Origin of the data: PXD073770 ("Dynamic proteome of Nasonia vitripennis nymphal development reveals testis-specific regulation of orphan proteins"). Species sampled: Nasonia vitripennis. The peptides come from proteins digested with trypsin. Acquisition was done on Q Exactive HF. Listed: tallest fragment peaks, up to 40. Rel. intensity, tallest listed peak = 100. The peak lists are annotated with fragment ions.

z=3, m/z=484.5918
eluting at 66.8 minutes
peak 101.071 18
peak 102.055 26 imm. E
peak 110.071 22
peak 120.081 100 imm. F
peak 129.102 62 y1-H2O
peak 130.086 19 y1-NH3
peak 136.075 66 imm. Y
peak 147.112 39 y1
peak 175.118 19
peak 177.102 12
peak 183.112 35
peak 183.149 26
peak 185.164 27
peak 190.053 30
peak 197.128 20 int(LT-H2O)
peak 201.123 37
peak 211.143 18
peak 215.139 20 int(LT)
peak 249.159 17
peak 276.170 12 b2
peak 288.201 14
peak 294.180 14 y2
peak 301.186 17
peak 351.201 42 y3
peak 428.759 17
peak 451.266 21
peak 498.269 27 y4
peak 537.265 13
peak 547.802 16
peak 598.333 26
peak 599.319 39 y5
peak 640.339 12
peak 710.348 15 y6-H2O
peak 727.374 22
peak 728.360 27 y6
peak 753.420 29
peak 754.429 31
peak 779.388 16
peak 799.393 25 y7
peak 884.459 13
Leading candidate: FKYLTAETFGFK, 0.99
PTMs: none
Precursor error: +2.7 ppm
Share of listed intensity explained: 52%
Cleavages seen: 8 of 11
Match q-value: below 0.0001
Neutral mass: 1450.754 Da
Order taken from the database: F1-K2, Y3-T5